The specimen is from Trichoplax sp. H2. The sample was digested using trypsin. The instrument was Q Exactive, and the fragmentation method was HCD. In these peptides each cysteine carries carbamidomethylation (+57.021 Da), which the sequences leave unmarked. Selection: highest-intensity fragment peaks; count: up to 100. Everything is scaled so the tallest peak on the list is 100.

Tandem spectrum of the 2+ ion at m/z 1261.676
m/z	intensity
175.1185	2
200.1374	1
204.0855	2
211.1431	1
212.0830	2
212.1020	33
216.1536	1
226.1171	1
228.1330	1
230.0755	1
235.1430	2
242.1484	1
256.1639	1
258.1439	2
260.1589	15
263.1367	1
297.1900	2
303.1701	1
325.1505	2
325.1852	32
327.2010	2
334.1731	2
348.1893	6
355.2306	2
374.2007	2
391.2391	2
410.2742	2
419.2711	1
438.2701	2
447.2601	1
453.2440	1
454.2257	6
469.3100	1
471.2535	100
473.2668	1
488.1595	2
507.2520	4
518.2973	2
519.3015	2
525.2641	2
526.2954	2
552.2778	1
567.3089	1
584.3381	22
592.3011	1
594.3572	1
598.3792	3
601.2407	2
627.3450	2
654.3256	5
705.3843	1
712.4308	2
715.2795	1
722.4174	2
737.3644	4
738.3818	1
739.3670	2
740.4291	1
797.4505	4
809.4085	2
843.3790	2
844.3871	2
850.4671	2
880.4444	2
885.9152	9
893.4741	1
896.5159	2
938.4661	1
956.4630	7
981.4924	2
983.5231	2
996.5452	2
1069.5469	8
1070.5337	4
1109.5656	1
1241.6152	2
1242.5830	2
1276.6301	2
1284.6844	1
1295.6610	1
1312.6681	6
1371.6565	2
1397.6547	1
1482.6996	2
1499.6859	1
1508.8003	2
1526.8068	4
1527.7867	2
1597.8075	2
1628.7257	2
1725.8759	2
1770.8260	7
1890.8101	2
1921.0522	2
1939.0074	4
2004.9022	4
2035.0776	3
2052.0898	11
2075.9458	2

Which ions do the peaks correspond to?
m/z 260.1589: y2
m/z 374.2007: y3
m/z 471.2535: y4
m/z 584.3381: y5
m/z 740.4291: y7
m/z 797.4505: y8
m/z 996.5452: y10
m/z 230.0755: b2
m/z 488.1595: b4
m/z 601.2407: b5
m/z 715.2795: b6
m/z 843.3790: b7
m/z 956.4630: b8
m/z 1069.5469: b9
m/z 1312.6681: b12
m/z 1526.8068: b14
m/z 1725.8759: b16
m/z 1939.0074: b19
m/z 2052.0898: b20
m/z 242.1484: y2-18
m/z 453.2440: y4-18
m/z 454.2257: y4-17
m/z 567.3089: y5-17
m/z 1508.8003: b14-18
m/z 2035.0776: b20-17
m/z 200.1374: int. LN-28
m/z 211.1431: int. LP
m/z 212.1020: int. PN
m/z 228.1330: int. LN
m/z 258.1439: int. LSG
m/z 325.1852: int. LPN
m/z 327.2010: int. GGVL
m/z 438.2701: int. LPNI
m/z 469.3100: int. LNKL
m/z 844.3871: b7 13C

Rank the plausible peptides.
NDEELNKLLSGVTIAQGGVLPNIQ
Reliability: secure, 99%

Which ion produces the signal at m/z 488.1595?
The peak at m/z 488.1595 comes from b4, that is, the first 4 residues (NDEE), charge 1+.

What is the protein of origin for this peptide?
Histone H2A (TRIADDRAFT_64252, B3S7K4, Trichoplax adhaerens), residues 89 to 112.

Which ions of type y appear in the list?
y2, y3, y4, y5, y7, y8 and y10.

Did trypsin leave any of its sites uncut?
1 left uncut: after K7.